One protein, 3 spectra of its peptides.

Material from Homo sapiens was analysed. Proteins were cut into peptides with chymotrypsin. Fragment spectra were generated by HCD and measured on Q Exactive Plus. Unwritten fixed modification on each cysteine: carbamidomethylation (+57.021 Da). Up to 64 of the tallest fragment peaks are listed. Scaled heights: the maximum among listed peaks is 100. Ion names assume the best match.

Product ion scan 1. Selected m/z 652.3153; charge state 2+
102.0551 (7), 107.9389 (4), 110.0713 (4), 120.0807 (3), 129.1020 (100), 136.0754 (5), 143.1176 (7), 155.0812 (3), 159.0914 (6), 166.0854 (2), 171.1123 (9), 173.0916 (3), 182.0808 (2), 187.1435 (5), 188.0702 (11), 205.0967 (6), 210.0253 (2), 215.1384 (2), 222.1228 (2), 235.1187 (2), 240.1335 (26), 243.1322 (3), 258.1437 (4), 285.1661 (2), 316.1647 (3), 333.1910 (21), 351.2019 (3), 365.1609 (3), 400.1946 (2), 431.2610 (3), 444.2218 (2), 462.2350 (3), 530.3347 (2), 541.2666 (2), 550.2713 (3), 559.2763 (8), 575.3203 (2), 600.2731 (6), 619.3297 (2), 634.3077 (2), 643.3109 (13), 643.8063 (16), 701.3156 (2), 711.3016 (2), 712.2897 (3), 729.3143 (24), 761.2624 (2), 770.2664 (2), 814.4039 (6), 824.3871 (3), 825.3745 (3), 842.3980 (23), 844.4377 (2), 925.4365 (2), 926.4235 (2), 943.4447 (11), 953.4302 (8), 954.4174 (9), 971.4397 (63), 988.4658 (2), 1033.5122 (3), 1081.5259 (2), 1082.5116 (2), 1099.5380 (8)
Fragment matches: {"102.0551": "imm(E)", "159.0914": "imm(W)", "205.0967": "y1", "215.1384": "int(EL-CO)", "240.1335": "int(EK-H2O)", "243.1322": "int(EL)", "258.1437": "int(EK)", "285.1661": "b2", "316.1647": "y2-NH3", "333.1910": "y2", "365.1609": "b6^2+", "400.1946": "b3", "444.2218": "y3-H2O", "462.2350": "y3", "541.2666": "b9-H2O^2+", "550.2713": "b9^2+", "575.3203": "y4", "600.2731": "b5", "643.3109": "p-H2O^2+", "643.8063": "p-NH3^2+", "701.3156": "a6", "711.3016": "b6-H2O", "712.2897": "b6-NH3", "729.3143": "b6", "814.4039": "a7", "824.3871": "b7-H2O", "825.3745": "b7-NH3", "842.3980": "b7", "943.4447": "a8", "953.4302": "b8-H2O", "954.4174": "b8-NH3", "971.4397": "b8", "1081.5259": "b9-H2O", "1082.5116": "b9-NH3", "1099.5380": "b9"}
Proposed peptides:
- QRDAEELEKW - 0.99

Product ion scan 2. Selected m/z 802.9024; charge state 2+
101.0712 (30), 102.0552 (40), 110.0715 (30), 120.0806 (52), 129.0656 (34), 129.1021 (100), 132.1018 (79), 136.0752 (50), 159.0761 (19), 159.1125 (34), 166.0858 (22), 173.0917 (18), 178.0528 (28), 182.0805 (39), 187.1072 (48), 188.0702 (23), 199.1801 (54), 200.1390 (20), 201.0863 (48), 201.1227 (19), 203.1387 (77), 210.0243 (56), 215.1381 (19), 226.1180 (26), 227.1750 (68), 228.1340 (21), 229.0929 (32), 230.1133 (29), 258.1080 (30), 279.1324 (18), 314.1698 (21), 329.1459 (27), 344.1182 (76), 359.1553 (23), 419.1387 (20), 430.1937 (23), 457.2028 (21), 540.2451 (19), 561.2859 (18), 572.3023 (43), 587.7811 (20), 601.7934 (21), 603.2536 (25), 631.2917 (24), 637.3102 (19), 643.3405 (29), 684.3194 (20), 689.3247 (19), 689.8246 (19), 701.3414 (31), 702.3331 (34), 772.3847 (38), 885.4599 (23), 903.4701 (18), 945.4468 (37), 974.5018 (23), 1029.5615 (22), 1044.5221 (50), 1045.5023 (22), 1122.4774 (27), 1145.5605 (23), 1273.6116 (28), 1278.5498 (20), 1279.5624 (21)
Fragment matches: {"102.0552": "imm(E)", "132.1018": "y1", "159.1125": "a2", "187.1072": "b2", "203.1387": "y2", "230.1133": "int(TGA)", "258.1080": "int(GAE)", "314.1698": "y3-H2O", "329.1459": "int(GAEA)", "359.1553": "int(TGAE)", "419.1387": "int(SSDE)", "561.2859": "y6", "601.7934": "b12^2+", "631.2917": "b6", "637.3102": "b13^2+", "684.3194": "b7-H2O", "701.3414": "y14-NH3^2+", "702.3331": "b7", "885.4599": "y9-H2O", "903.4701": "y9", "945.4468": "b9", "974.5018": "y10", "1044.5221": "b10", "1145.5605": "b11", "1273.6116": "b13"}
Proposed peptides:
- VSSDELAKDVTGAEAL - 0.99

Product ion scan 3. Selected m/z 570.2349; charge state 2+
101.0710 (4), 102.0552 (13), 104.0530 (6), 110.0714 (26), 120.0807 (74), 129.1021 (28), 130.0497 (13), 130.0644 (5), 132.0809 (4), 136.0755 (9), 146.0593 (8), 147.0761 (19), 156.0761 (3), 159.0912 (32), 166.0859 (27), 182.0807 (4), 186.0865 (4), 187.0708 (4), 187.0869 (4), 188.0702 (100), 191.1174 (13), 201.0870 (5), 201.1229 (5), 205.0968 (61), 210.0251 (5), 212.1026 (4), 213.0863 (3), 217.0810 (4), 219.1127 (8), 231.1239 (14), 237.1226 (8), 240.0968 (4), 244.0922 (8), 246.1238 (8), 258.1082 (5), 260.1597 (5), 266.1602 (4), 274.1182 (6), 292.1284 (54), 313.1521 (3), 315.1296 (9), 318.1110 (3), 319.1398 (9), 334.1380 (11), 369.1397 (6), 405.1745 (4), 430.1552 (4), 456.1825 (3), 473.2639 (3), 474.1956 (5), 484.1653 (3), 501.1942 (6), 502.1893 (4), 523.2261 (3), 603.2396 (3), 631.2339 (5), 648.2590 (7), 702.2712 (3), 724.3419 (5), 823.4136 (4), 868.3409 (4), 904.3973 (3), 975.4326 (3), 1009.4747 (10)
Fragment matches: {"102.0552": "imm(E)", "120.0807": "imm(F)", "159.0912": "imm(W)", "187.0869": "y1-H2O", "191.1174": "a2", "205.0968": "y1", "219.1127": "b2", "258.1082": "int(ADA)", "274.1182": "y2-H2O", "292.1284": "y2", "315.1296": "int(ANE)", "334.1380": "b3", "405.1745": "b4", "430.1552": "int(DANE)", "474.1956": "y4-H2O", "502.1893": "b5-NH3", "603.2396": "y5-H2O", "631.2339": "b6-NH3", "648.2590": "b6", "702.2712": "b7-NH3"}
Proposed peptides:
- FADANEAESW - 0.99
Likely co-fragmented peptide: MGEVMREAAF/2 at m/z 570.76, with y1 166.0859, y2 237.1226, b3 318.1110, y6 724.3419, y7 823.4136, b8 904.3973, b9 975.4326, y9 1009.4747

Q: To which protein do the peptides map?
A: Spectrin alpha chain, non-erythrocytic 1 (SPTAN1, Q13813).